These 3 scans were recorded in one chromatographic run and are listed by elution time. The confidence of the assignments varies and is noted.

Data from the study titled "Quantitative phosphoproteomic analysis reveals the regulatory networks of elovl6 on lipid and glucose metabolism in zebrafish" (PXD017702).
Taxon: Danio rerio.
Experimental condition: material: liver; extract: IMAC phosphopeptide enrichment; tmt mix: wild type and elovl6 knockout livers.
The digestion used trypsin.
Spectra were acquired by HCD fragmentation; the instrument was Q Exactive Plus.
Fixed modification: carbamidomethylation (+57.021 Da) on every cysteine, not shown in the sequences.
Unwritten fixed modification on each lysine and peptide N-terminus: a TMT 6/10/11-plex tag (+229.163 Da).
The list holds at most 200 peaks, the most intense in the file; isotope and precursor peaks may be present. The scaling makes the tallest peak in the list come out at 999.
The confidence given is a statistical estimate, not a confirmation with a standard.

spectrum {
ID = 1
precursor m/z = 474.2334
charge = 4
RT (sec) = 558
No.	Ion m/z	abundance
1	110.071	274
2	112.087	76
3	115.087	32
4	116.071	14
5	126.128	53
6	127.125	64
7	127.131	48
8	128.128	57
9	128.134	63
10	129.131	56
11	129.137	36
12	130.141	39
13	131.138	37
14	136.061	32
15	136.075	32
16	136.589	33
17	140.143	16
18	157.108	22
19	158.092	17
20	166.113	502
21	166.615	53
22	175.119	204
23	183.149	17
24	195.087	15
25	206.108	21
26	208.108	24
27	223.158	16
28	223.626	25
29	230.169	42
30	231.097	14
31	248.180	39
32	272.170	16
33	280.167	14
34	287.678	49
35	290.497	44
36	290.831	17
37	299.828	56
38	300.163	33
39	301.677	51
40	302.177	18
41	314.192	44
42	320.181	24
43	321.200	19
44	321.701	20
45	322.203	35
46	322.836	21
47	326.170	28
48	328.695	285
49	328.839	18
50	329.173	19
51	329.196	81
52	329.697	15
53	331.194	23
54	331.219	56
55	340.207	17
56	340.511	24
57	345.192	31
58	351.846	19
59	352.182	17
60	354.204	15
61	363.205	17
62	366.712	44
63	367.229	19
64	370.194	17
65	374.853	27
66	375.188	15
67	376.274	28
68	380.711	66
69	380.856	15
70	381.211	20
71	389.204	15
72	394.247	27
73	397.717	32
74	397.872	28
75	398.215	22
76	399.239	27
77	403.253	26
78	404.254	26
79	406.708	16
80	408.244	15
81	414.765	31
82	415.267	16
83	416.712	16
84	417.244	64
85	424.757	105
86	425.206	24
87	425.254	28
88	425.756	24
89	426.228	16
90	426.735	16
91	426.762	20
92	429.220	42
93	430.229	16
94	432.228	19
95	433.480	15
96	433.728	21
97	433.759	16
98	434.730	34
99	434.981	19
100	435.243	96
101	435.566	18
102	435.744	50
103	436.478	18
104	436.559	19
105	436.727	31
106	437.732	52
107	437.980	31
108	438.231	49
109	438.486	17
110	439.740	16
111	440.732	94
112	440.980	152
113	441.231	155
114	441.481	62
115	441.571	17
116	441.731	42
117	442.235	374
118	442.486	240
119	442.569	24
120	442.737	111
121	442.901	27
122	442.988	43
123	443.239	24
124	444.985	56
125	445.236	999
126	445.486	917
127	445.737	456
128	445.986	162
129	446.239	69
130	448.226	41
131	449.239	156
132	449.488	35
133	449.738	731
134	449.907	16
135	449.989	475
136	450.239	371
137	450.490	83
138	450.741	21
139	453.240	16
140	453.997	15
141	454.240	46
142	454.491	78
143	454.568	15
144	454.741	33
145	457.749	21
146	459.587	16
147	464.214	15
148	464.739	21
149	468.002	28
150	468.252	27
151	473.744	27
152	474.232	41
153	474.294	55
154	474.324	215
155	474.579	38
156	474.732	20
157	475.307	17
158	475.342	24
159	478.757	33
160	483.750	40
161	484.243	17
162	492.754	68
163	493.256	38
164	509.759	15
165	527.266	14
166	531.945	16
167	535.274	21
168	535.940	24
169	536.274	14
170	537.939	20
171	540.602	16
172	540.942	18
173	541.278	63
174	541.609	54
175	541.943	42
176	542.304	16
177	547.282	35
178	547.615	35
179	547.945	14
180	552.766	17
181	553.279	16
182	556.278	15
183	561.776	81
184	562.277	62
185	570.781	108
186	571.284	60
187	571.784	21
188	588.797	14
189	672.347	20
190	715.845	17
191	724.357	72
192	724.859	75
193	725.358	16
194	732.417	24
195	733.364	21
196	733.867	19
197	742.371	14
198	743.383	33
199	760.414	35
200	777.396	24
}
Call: RSESAHSSS[Phospho]PIDRR [medium]; else RSESAHS[Phospho]SSPIDRR [very low]; else RSESAHSS[Phospho]SPIDRR [very low]
Peak annotations (top candidate): 449.738 p-H3PO4^4+; 166.113 y2^2+; 449.989 p-H3PO4^4+ isotope; 450.239 p-H3PO4^4+ 2nd isotope; 328.695 y5^2+; 110.071 H immonium; 175.119 y1; 449.239 b6^2+; 570.781 b9-H3PO4^2+; 450.490 p-H3PO4^4+ 3rd isotope; 329.196 y5^2+ isotope; 112.087 R-NH3 immonium; 492.754 b7^2+; 380.711 b5^2+; 127.125 tag reporter; 128.134 tag reporter; 571.284 b9-H3PO4^2+ isotope; 128.128 tag reporter; 299.828 b6^3+; 129.131 tag reporter; 331.219 y2; 166.615 y2^2+ isotope; 126.128 tag reporter; 301.677 b3^2+; 127.131 tag reporter; 314.192 y2-NH3; 230.169 cleaved tag; 429.220 y3-NH3; 474.232 p^4+; 483.750 b7-H2O^2+; 130.141 tag reporter; 493.256 b7^2+ isotope; 131.138 tag reporter; 129.137 tag reporter; 760.414 b5; 743.383 b5-NH3; 300.163 b6^3+ isotope; 345.192 b4^2+; 326.170 int. PID; 223.626 y3^2+; 732.417 a5; 320.181 y5-NH3^2+; 157.108 y1-H2O; 733.364 b12-H3PO4^2+; 571.784 b9-H3PO4^2+ 2nd isotope; 381.211 b5^2+ isotope; 672.347 b4-NH3; 329.173 b7^3+ isotope; 733.867 b12-H3PO4^2+ isotope; 328.839 b7^3+; 302.177 b3^2+ isotope; 158.092 y1-NH3; 363.205 y6-H3PO4^2+; 484.243 b7-NH3^2+; 542.304 y4-NH3; 329.697 y5^2+ 2nd isotope; 280.167 y4^2+; 527.266 b8-H2O^2+

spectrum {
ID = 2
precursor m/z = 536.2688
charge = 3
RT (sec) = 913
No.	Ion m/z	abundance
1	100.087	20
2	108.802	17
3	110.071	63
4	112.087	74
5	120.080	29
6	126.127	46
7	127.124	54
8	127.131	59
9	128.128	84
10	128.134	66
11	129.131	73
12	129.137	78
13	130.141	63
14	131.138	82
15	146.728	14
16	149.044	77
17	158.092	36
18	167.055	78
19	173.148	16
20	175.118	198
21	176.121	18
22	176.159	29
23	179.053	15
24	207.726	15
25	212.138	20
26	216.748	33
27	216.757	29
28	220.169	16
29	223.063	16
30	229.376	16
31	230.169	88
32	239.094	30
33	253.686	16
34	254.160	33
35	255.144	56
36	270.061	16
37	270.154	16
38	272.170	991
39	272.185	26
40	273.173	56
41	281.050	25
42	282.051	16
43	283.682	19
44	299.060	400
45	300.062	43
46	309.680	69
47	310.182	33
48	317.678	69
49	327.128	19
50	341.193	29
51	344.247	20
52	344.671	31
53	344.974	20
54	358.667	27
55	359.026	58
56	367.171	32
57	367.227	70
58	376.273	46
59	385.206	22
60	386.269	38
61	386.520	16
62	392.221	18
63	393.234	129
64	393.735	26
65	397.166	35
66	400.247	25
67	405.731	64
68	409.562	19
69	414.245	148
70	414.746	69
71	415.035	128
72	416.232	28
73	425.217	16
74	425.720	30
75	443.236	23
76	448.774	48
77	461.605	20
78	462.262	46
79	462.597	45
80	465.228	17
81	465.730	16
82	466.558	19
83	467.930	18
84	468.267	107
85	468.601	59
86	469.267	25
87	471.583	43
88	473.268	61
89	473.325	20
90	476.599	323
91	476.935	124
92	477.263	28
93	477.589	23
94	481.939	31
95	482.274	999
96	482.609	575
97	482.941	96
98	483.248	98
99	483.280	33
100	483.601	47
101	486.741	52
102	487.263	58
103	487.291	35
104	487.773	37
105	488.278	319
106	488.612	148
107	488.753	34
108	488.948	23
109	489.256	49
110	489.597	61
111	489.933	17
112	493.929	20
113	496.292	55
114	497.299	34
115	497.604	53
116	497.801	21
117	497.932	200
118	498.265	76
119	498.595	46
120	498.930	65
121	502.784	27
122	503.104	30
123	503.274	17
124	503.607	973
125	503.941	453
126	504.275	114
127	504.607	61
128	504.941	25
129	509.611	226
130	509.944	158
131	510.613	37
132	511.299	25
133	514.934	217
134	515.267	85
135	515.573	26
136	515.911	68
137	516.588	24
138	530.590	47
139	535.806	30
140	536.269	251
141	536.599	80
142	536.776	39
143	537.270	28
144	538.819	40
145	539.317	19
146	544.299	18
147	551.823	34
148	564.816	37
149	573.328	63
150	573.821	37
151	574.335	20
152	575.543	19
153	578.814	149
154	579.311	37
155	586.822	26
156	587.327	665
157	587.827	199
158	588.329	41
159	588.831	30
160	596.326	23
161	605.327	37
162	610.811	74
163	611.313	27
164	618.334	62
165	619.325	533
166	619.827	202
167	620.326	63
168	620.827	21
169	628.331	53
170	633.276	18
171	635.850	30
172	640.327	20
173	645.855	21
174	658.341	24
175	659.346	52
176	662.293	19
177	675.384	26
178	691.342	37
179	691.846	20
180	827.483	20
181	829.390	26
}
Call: RMPGRPPM[Oxidation]S[Phospho]PR [high]
Formula: C61[13C]4H113N21[15N]O19PS2
Precursor error: +0.6 ppm
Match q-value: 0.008
Peak annotations: 272.170 y2; 503.607 p-H3PO4^3+; 619.325 b9-H3PO4^2+; 503.941 p-H3PO4^3+ isotope; 536.269 p^3+; 514.934 p-CH4SO^3+; 619.827 b9-H3PO4^2+ isotope; 175.118 y1; 414.245 b5^2+; 504.275 p-H3PO4^3+ 2nd isotope; 230.169 cleaved tag; 515.267 p-CH4SO^3+ isotope; 128.128 tag reporter; 131.138 tag reporter; 536.599 p^3+ isotope; 129.137 tag reporter; 112.087 R-NH3 immonium; 129.131 tag reporter; 414.746 b5^2+ isotope; 128.134 tag reporter; 405.731 b5-NH3^2+; 620.326 b9-H3PO4^2+ 2nd isotope; 130.141 tag reporter; 504.607 p-H3PO4^3+ 3rd isotope; 127.131 tag reporter; 255.144 y2-NH3; 273.173 y2 isotope; 127.124 tag reporter; 530.590 p-NH3^3+; 126.127 tag reporter; 386.269 b1; 158.092 y1-NH3; 254.160 y2-H2O; 341.193 y3-H3PO4; 502.784 b7-NH3^2+; 511.299 b7^2+; 620.827 b9-H3PO4^2+ 3rd isotope; 827.483 b5; 176.121 y1 isotope

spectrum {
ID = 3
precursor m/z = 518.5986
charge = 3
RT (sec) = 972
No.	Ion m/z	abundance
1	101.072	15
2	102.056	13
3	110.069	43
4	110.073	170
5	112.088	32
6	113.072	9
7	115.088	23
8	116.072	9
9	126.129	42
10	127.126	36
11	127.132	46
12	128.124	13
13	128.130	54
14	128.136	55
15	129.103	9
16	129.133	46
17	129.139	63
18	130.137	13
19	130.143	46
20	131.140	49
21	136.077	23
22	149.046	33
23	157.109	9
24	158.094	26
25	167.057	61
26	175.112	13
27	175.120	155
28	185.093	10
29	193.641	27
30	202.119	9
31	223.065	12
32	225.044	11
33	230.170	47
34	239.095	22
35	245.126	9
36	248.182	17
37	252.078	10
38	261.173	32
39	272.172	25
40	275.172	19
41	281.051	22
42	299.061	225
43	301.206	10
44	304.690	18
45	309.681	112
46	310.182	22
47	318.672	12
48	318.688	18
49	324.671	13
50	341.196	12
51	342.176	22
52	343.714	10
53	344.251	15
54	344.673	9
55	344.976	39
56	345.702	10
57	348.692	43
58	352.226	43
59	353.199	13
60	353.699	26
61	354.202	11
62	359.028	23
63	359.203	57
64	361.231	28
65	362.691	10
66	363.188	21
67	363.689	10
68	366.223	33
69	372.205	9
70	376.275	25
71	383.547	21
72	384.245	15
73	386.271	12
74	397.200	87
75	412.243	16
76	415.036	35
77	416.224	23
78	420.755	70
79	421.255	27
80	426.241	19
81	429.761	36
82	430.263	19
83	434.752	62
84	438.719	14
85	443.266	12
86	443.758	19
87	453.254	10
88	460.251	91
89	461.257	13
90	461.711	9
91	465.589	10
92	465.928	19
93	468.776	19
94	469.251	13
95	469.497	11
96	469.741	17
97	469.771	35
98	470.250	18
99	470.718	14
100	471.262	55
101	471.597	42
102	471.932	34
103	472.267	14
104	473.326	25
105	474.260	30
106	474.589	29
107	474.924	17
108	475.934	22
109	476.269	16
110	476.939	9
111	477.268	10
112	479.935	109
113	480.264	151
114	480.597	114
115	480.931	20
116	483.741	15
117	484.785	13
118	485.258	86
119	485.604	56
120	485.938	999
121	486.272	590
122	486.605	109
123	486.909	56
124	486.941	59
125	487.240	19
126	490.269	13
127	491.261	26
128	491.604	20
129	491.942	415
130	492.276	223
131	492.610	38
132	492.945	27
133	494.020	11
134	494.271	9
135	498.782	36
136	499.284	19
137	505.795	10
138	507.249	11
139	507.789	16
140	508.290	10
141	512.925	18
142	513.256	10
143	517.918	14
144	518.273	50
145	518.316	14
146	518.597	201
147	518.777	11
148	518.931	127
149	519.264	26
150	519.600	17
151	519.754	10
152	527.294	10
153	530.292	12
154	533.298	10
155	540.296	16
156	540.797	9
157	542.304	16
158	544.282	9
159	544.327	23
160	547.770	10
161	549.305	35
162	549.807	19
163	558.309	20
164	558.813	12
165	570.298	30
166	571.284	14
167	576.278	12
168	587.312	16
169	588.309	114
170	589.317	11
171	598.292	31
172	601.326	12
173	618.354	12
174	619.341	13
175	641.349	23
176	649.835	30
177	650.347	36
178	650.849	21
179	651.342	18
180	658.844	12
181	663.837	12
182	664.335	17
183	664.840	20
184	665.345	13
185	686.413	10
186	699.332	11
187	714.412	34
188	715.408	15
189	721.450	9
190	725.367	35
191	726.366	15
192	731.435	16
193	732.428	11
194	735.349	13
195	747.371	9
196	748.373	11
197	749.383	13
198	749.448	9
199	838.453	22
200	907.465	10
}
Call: RYS[Phospho]LHQTPSR [high]
Formula: C61[13C]4H106N20[15N]O21P
Precursor error: +1.6 ppm
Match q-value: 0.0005
Peak annotations: 485.938 p-H3PO4^3+; 486.272 p-H3PO4^3+ isotope; 518.597 p^3+; 110.073 H immonium; 175.120 y1; 518.931 p^3+ isotope; 588.309 y5; 309.681 b3-H3PO4^2+; 486.605 p-H3PO4^3+ 2nd isotope; 460.251 y4; 129.139 tag reporter; 434.752 b5-H3PO4^2+; 486.941 p-H3PO4^3+ 3rd isotope; 359.203 y3; 128.136 tag reporter; 128.130 tag reporter; 131.140 tag reporter; 230.170 cleaved tag; 129.133 tag reporter; 130.143 tag reporter; 127.132 tag reporter; 126.129 tag reporter; 498.782 b6-H3PO4^2+; 127.126 tag reporter; 549.305 b7-H3PO4^2+; 725.367 y6; 366.223 b4-H3PO4^2+; 112.088 R-NH3 immonium; 598.292 b7^2+; 570.298 y5-H2O; 193.641 b1^2+; 519.264 p^3+ 2nd isotope; 158.094 y1-NH3; 641.349 b9-H3PO4^2+; 136.077 Y immonium; 310.182 b3-H3PO4^2+ isotope; 838.453 y7; 342.176 y3-NH3; 363.188 y6^2+; 499.284 b6-H3PO4^2+ isotope; 549.807 b7-H3PO4^2+ isotope; 275.172 b2^2+; 512.925 p-NH3^3+; 519.600 p^3+ 3rd isotope; 731.435 b4-H3PO4; 483.741 b5^2+; 726.366 y6 isotope; 571.284 y5-NH3; 130.137 tag reporter; 461.257 y4 isotope; 128.124 tag reporter; 386.271 b1; 618.354 b3-H3PO4; 341.196 y3-H2O; 589.317 y5 isotope; 185.093 int. PS; 547.770 b6^2+; 513.256 p-NH3^3+ isotope; 363.689 y6^2+ isotope; 907.465 y8-H3PO4; 245.126 y2-NH3; 157.109 y1-H2O